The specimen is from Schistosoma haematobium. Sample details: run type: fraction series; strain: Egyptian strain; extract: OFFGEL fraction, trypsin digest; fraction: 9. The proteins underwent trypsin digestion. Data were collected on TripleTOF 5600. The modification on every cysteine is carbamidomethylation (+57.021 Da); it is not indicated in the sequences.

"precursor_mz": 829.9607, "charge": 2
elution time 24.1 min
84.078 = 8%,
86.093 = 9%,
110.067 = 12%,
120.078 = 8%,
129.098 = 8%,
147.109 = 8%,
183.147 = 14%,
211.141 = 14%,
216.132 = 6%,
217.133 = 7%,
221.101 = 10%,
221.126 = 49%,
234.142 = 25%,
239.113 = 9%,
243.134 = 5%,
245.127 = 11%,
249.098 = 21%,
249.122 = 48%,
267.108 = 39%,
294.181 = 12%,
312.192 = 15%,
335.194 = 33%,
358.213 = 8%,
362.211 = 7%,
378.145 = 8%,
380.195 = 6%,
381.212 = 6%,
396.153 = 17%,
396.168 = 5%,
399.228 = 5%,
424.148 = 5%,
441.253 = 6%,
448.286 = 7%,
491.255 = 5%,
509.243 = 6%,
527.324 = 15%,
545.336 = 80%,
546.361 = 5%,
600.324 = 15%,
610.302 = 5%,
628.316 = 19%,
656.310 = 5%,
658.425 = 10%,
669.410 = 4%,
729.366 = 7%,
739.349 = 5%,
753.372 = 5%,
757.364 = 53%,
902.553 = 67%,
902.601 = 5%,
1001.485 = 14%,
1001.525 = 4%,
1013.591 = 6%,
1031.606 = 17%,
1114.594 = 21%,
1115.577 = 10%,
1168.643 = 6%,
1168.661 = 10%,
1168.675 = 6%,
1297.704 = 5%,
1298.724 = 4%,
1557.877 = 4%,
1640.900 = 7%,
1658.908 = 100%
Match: TFIEHEPFLPLTSK - 0.99
Modifications: none
Theoretical neutral mass: 1657.8716 Da
Matched intensity: 84%
Bonds covered: 12 of 13
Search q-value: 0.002
Protein match: Saposin B-type domain-containing protein (MS3_00010735, A0A922IQ50)
Position in protein: 54-67
Protein's organism: Schistosoma haematobium
Neutral mass: 1657.907 Da
Stretches of unproven order: P7-F8
Peak identities:
84.078 = 8% [unassigned],
86.093 = 9% [unassigned],
110.067 = 12% [unassigned],
120.078 = 8% [unassigned],
129.098 = 8% [unassigned],
147.109 = 8% [y1],
183.147 = 14% [unassigned],
211.141 = 14% [unassigned],
216.132 = 6% [y2-H2O],
217.133 = 7% [internal PF-CO],
221.101 = 10% [unassigned],
221.126 = 49% [a2],
234.142 = 25% [y2],
239.113 = 9% [internal EH-CO],
243.134 = 5% [internal IE],
245.127 = 11% [internal PF],
249.098 = 21% [internal EH-H2O],
249.122 = 48% [b2],
267.108 = 39% [internal EH],
294.181 = 12% [internal PLT-H2O],
312.192 = 15% [internal PLT],
335.194 = 33% [y3],
358.213 = 8% [internal PFL],
362.211 = 7% [b3],
378.145 = 8% [internal EHE-H2O],
380.195 = 6% [internal IEH],
381.212 = 6% [unassigned],
396.153 = 17% [internal EHE],
396.168 = 5% [unassigned],
399.228 = 5% [internal PLTS],
424.148 = 5% [unassigned],
441.253 = 6% [unassigned],
448.286 = 7% [y4],
491.255 = 5% [b4],
509.243 = 6% [internal IEHE],
527.324 = 15% [y5-H2O],
545.336 = 80% [y5],
546.361 = 5% [unassigned],
600.324 = 15% [a5],
610.302 = 5% [b5-H2O],
628.316 = 19% [b5],
656.310 = 5% [unassigned],
658.425 = 10% [y6],
669.410 = 4% [internal PFLPLT],
729.366 = 7% [a6],
739.349 = 5% [b6-H2O],
753.372 = 5% [unassigned],
757.364 = 53% [b6],
902.553 = 67% [y8],
902.601 = 5% [unassigned],
1001.485 = 14% [b8],
1001.525 = 4% [unassigned],
1013.591 = 6% [y9-H2O],
1031.606 = 17% [y9],
1114.594 = 21% [b9],
1115.577 = 10% [unassigned],
1168.643 = 6% [y10],
1168.661 = 10% [unassigned],
1168.675 = 6% [unassigned],
1297.704 = 5% [y11],
1298.724 = 4% [y11 iso1],
1557.877 = 4% [y13],
1640.900 = 7% [unassigned],
1658.908 = 100% [p]